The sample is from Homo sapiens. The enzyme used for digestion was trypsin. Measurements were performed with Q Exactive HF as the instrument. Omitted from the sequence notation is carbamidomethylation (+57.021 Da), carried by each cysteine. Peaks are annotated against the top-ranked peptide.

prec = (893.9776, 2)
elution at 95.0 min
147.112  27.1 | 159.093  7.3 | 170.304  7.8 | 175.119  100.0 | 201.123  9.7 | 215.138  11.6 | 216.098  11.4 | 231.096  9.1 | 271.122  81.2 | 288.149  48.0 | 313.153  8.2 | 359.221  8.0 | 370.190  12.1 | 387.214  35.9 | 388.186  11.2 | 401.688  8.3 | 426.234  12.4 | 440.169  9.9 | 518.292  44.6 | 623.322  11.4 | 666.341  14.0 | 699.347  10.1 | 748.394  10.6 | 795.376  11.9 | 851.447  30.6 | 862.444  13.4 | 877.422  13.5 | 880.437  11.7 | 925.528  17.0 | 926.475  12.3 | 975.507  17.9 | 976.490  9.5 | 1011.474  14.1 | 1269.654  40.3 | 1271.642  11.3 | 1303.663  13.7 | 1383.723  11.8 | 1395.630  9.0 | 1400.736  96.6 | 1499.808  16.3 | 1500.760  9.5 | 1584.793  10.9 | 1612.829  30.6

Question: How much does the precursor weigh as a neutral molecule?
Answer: 1785.941 Da, where the mass equals 2 times (m/z − 1.00728).

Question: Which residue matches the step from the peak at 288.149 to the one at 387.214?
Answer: They sit 99.065 apart, and that matches valine (V) (residue mass 99.068).

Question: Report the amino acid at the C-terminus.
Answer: Arginine (R).

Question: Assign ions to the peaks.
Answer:
y1	175.119
y4	518.292
y6	748.394
y8	975.507
y11	1303.663
y12	1400.736
y13	1499.808
b2	288.149
b3	387.214
b6	699.347
b8	925.528
b11	1269.654
b14	1612.829
y3-NH3	388.186
y12-NH3	1383.723
b2-NH3	271.122
b3-NH3	370.190
a3	359.221
internal LT	215.138
internal SQ	216.098
internal TE	231.096
internal PSQL	426.234

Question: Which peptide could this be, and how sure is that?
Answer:
1) MRVPSQLLNTELTER: 99%

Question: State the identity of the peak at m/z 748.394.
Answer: The annotation at m/z 748.394 is y6, which stands for the last 6 residues (TELTER), charge 1+.